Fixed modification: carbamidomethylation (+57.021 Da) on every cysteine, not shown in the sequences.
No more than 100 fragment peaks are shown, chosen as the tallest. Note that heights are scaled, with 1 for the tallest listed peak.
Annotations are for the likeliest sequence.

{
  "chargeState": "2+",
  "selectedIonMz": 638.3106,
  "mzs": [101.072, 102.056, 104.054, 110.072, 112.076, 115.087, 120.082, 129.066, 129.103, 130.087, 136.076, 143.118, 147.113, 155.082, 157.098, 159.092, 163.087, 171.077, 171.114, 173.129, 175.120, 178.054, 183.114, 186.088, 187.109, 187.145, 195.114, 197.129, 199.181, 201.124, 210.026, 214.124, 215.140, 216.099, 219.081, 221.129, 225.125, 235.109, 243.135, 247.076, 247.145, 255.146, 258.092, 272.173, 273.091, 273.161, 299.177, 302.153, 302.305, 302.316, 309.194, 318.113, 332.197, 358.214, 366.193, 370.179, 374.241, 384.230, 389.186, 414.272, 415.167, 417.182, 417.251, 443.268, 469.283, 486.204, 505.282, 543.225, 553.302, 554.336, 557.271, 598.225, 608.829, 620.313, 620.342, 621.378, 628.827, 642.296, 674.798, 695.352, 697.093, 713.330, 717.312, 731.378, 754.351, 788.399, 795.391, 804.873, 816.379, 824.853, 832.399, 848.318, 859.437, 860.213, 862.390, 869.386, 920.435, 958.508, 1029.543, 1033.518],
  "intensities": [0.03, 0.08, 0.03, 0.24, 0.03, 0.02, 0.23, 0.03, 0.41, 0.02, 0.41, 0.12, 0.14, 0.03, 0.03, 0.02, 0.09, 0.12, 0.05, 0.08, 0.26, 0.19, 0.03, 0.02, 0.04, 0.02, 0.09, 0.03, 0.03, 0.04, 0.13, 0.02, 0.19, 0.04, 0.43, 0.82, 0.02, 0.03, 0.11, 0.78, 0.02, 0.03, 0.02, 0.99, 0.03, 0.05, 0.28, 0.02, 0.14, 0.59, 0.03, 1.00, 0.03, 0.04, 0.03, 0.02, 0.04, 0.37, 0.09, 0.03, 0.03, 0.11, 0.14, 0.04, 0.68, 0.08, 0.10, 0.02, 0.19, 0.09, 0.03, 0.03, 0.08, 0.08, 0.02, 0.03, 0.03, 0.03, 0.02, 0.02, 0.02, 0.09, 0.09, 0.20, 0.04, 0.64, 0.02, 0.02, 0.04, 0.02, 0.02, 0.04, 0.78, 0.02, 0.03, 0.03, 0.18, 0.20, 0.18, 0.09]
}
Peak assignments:
101.072 → Q immonium
102.056 → E immonium
104.054 → M immonium
129.103 → y1-H2O
130.087 → y1-NH3
147.113 → y1
219.081 → a2
247.076 → b2
302.153 → int. MAV
318.113 → b3
366.193 → y6^2
374.241 → y3
389.186 → a4
415.167 → int. GPEM
417.182 → b4
486.204 → int. PEMQ
505.282 → y4
642.296 → b7
731.378 → y6
788.399 → y7
859.437 → y8
958.508 → y9
1029.543 → y10
Possible peptides:
  DMAVAGPEMQVK | very strong, 99%
Mods: none
Molecular formula: C53H90N14O18S2
Theoretical neutral mass: 1274.5999 Da
Matched intensity: 39%
Bonds covered: 9 of 11
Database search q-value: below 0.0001
Species: Bos taurus
Order not shown by the fragments: D1-M2, Q10-V11

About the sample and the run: Sample source (organism): Bos taurus. The sample: material: in vitro matured oocytes (pool of 200). The digest was prepared with trypsin. Note that the instrument was Q Exactive.